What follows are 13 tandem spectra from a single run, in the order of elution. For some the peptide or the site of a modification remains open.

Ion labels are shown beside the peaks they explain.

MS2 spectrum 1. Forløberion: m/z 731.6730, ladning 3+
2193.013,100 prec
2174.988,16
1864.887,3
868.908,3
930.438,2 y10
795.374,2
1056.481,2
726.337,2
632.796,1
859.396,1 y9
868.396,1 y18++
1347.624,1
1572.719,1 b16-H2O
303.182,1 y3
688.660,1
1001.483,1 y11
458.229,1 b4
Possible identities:
  EAEKFGQGAHHAAGQAGNEAGR (60%)

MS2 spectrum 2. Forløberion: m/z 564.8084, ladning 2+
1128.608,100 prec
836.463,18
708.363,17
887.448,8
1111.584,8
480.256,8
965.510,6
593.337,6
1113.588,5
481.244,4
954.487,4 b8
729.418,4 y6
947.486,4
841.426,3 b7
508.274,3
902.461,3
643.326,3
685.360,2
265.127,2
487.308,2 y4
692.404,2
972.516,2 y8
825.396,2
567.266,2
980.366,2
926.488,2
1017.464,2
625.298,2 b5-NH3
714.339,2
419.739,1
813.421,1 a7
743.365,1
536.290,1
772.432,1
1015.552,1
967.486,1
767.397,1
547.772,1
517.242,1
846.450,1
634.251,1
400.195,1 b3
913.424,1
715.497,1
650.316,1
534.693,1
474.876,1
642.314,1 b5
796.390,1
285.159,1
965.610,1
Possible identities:
  RQDLEAQIR (90%)
Order taken from the database: Q2-D3, L4-E5, A6-Q7

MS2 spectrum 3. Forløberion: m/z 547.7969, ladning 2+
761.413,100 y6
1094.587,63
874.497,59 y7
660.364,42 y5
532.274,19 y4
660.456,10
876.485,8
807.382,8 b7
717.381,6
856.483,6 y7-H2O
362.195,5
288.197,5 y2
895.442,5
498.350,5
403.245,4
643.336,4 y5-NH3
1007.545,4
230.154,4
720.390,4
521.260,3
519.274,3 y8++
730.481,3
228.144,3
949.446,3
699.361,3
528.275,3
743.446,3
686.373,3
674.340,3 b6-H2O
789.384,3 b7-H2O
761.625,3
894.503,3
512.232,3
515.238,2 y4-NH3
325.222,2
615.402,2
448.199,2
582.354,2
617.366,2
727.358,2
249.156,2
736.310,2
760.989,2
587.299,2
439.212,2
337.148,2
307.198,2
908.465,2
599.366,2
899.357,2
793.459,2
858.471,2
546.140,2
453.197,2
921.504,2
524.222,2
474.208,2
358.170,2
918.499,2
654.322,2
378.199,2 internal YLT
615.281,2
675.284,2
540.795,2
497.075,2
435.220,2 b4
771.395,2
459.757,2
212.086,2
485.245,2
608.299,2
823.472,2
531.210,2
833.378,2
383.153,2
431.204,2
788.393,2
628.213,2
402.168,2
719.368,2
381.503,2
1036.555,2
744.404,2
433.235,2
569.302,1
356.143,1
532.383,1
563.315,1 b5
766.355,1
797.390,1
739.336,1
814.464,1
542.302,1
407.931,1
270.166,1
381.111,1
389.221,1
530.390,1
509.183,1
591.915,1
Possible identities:
  GYLTKEDLR (99%)
Order taken from the database: E6-D7, L8-R9

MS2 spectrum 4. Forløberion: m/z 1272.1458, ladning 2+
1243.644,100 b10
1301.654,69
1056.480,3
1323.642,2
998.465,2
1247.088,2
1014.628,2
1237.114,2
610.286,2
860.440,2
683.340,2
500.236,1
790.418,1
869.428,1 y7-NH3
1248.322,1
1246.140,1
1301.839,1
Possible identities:
  KGLFFEHDLRGQTQEEEVRPK (60%)

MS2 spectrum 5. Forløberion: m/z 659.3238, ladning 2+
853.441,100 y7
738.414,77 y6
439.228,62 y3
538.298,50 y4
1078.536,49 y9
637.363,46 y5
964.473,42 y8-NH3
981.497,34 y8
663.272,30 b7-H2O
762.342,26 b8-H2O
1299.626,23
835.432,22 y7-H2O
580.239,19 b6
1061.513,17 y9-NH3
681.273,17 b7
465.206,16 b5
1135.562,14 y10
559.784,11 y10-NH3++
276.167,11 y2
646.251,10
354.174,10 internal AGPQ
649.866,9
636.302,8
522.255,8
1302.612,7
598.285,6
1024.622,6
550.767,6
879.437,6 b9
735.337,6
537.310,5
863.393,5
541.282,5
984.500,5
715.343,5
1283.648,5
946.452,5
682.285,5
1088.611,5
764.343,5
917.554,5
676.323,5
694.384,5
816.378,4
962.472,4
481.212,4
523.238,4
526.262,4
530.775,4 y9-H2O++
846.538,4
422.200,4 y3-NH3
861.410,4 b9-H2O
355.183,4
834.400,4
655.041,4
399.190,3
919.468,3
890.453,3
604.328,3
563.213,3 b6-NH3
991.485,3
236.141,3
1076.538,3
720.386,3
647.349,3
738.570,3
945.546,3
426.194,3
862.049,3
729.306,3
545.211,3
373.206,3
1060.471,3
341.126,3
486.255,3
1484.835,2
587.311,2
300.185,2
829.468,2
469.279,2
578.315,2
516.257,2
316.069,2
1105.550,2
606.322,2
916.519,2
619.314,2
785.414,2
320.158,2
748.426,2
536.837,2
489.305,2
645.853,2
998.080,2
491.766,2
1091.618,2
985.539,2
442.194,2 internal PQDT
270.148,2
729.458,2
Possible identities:
  [-17.0265]-QAGPQDTVVYTR (99%)
Order taken from the database: Q1-A2, T11-R12

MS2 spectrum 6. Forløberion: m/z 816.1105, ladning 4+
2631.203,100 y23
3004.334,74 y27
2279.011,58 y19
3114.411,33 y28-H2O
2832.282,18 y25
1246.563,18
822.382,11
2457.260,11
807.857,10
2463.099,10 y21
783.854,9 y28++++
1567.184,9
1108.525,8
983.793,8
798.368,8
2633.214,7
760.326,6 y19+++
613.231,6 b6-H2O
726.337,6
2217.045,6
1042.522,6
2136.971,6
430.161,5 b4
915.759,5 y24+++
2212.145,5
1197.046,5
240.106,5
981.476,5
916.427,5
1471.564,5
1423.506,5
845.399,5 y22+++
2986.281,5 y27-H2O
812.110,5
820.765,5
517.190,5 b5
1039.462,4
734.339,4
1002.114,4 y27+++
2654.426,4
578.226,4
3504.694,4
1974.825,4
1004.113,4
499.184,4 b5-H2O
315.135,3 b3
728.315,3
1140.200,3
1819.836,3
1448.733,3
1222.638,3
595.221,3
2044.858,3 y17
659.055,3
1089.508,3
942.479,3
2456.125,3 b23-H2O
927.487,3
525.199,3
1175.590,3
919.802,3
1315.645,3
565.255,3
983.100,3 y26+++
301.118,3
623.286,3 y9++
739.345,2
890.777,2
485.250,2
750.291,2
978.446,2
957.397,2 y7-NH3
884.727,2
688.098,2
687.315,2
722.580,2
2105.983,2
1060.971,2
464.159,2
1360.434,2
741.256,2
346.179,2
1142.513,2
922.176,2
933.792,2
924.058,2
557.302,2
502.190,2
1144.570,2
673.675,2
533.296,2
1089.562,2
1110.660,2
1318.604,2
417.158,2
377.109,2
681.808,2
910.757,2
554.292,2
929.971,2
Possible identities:
  [+42.0106]-SQGDSNPAAIPHAAEDIQGDDRWM[+15.9949]SQHNR (90%)
Order taken from the database: A9-I10, P11-H12, A13-D20, D21-R29

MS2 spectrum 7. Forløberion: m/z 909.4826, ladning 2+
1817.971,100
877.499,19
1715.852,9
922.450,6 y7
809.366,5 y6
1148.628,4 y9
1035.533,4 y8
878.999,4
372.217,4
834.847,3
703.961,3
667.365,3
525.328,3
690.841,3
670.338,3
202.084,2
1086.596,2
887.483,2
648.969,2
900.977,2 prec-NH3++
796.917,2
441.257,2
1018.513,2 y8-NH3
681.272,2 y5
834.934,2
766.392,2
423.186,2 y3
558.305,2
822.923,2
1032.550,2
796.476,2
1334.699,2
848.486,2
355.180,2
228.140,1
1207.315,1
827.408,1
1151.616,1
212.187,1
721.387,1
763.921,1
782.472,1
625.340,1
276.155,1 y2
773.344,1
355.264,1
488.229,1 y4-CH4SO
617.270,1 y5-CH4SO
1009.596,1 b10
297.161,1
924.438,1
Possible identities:
  LNSGLGQLILKEEM[+15.9949]EK (90%)
Order taken from the database: L1-Q7, E15-K16

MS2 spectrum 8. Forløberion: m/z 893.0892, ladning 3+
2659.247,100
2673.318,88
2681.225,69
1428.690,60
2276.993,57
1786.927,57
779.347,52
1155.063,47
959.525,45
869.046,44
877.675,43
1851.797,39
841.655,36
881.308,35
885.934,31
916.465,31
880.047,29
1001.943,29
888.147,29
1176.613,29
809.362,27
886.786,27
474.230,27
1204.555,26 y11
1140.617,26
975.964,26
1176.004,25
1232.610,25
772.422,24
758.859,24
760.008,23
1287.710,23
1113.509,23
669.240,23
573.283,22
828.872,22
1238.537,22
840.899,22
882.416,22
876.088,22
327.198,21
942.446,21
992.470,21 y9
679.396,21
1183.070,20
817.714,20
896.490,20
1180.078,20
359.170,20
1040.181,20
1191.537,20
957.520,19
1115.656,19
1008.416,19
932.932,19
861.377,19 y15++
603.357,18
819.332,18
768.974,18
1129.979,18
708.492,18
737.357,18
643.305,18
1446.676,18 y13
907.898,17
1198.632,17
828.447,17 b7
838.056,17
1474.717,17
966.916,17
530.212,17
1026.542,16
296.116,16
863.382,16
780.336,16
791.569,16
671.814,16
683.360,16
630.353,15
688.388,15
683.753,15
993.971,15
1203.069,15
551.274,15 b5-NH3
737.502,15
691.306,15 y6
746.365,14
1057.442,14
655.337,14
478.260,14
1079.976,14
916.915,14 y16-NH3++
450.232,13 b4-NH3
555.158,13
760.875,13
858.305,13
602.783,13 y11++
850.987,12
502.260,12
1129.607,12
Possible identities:
  QQLPTFLQQM[+15.9949]QNPDTLSAM[+15.9949]SNPR (90%)
Order taken from the database: Q1-L7, Q9-M10, Q11-N12, P13-D14, T15-S17, A18-R23

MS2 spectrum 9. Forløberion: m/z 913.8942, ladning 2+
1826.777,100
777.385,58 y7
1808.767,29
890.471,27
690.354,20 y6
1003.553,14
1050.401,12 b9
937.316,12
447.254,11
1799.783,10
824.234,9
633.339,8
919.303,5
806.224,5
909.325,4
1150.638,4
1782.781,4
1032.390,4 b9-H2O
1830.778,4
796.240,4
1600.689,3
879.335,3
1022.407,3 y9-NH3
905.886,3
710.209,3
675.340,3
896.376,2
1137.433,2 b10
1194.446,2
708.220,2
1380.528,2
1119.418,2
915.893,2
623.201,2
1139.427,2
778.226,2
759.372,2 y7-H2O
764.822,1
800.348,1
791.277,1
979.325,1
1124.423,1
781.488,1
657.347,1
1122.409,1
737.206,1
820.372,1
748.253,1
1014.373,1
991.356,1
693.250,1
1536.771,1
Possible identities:
  EATSVYHDM[+15.9949]SIDSPMK (60%)

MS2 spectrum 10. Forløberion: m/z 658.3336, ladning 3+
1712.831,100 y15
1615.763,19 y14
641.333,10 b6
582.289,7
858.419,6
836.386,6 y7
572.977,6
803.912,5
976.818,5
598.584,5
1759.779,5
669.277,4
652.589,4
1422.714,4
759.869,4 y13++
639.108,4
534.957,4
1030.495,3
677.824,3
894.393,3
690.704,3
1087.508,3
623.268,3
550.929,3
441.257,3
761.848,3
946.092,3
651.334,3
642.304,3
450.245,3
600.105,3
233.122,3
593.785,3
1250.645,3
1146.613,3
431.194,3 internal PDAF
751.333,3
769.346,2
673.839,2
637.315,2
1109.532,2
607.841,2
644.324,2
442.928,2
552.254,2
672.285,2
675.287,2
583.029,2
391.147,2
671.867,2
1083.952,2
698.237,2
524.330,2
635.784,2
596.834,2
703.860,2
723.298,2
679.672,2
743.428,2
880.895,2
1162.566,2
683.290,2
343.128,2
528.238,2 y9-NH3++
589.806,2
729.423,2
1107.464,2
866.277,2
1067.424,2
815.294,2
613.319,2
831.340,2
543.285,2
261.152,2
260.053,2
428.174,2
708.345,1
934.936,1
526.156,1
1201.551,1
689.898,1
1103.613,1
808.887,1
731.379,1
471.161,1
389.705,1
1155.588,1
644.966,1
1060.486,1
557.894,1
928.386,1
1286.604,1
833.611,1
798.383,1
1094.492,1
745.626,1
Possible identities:
  FLPPDAFIHVDDFQSPK (85%)
Order taken from the database: F1-L2, D5-A6, F7-V10, D11-K17

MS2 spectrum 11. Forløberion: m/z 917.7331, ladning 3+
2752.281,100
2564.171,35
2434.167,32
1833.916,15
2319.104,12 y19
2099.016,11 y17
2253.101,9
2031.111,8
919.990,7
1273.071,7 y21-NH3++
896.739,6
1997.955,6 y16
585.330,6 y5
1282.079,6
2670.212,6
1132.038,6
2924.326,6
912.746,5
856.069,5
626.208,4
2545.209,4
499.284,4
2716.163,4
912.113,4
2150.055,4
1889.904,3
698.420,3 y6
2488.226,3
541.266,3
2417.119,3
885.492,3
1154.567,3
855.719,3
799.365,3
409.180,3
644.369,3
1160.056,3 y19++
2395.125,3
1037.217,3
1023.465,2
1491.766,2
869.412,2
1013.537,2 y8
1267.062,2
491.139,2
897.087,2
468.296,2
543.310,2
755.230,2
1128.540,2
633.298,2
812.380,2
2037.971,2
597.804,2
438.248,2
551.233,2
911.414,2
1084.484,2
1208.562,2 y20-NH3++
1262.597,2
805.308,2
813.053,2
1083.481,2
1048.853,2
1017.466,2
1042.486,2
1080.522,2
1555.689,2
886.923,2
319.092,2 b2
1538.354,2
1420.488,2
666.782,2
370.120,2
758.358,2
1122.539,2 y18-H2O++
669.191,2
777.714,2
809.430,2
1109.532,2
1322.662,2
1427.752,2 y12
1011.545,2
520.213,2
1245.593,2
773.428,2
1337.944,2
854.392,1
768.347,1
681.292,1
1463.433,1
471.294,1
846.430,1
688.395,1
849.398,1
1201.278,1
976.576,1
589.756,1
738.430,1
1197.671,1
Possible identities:
  [+42.0106]-M[+15.9949]ENGYTYEDYKNTAEWLLSHTK (90%)
Order taken from the database: M1-E2, G4-Y5, Y7-Y10, K11-A14, E15-W16, L18-K22

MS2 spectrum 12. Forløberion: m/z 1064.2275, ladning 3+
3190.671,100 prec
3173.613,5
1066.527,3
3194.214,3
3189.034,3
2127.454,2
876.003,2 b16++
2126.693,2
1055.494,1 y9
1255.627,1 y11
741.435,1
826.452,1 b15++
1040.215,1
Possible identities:
  KNIILEEGKEILVGDVGQTVDDPYATFVK (60%)

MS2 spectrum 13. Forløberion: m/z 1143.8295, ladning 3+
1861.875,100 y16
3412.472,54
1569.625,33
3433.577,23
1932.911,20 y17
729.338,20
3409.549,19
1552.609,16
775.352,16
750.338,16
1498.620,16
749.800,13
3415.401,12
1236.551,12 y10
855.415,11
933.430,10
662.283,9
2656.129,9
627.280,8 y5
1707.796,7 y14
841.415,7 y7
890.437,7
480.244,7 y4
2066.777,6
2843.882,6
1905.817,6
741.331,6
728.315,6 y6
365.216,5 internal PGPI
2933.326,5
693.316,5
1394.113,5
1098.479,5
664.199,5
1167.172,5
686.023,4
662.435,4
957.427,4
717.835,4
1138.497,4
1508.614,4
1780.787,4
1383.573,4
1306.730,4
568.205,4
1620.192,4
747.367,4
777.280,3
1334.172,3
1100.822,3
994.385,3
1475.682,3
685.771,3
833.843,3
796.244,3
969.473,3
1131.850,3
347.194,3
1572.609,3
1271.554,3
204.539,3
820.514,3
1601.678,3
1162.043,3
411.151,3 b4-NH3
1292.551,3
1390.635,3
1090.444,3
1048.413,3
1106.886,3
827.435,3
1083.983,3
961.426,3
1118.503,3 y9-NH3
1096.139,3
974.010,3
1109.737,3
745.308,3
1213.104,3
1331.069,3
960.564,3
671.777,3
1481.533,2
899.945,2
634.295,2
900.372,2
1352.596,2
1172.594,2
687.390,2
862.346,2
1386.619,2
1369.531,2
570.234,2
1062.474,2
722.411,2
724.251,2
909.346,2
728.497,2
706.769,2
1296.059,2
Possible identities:
  NPTDEYLEGMMSEAPGPINFTM[+15.9949]FLTM[+15.9949]FGEK (90%)
Order taken from the database: N1-E13, P15-G16, P17-F20, T21-F23, F27-K30

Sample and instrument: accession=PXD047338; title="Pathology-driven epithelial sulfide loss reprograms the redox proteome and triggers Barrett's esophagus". The sample analysed here came from Homo sapiens. The sample: material: esophageal biopsy. Enzyme used for proteolysis: trypsin. For these measurements the instrument was timsTOF Pro 2.